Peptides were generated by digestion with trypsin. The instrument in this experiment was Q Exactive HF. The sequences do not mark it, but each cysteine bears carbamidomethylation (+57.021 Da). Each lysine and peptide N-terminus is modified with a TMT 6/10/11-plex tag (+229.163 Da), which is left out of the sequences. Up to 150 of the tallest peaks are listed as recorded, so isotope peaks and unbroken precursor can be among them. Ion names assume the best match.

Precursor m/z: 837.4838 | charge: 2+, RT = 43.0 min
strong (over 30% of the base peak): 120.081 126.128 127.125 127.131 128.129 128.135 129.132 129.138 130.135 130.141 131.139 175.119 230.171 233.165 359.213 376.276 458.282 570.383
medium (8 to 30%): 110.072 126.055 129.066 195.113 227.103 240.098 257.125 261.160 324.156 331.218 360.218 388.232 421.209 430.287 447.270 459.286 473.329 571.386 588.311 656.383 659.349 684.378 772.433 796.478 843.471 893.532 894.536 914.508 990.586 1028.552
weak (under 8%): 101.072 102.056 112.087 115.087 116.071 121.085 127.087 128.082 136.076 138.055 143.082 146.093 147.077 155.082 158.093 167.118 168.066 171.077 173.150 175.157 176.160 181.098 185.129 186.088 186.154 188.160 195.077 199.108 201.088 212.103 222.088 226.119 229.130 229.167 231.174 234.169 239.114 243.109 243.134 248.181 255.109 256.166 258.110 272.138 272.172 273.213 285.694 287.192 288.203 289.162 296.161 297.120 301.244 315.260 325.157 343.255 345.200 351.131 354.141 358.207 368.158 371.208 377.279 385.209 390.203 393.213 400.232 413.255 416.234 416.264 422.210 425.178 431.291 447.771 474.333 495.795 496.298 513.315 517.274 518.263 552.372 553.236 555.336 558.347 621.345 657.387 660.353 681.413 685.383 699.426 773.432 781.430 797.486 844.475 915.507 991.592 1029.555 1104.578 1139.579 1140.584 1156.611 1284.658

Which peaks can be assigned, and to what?
b1+ at 359.21, intact tag at 230.17, y3+ at 570.38, reporter ion at 129.14, y1+ at 376.28, reporter ion at 126.13, reporter ion at 128.13, b2+ at 458.28, reporter ion at 130.14, reporter ion at 127.13, reporter ion at 129.13, reporter ion at 131.14, reporter ion at 130.14, reporter ion at 127.13, reporter ion at 128.14, y2+ at 473.33, b4+ at 684.38, a2+ at 430.29, a1+ at 331.22, y6+ at 893.53, int(PEP) at 324.16, int(PEPP) at 421.21, y3+ iso1 at 571.39, y7+ at 990.59, int(PE) at 227.10, y6++ at 447.27, a4+ at 656.38, y5+ at 796.48, int(PP) at 195.11, b1+ iso1 at 360.22, y6+ iso1 at 894.54, b2+ iso1 at 459.29, y1+ iso1 at 377.28, intact tag iso1 at 231.17, b4+ iso1 at 685.38, int(PE-CO) at 199.11, b3+ at 555.34, imm. E at 102.06, y7+ iso1 at 991.59, y4-H2O+ at 681.41, y6++ iso1 at 447.77, y3-H2O+ at 552.37, y7++ at 495.80, a2+ iso1 at 431.29, y2+ iso1 at 474.33, int(PP-CO) at 167.12, y5+ iso1 at 797.49, a4+ iso1 at 657.39, b5+ at 781.43, y4+ at 699.43, int(PEPP) iso1 at 422.21, int(PEPPP) at 518.26, int(PEP) iso1 at 325.16, y7++ iso1 at 496.30, b8+ at 1104.58

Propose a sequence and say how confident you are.
- EVPEPPPEPPK - 99%

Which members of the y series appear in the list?
y1, y2, y3, y4, y5, y6 and y7.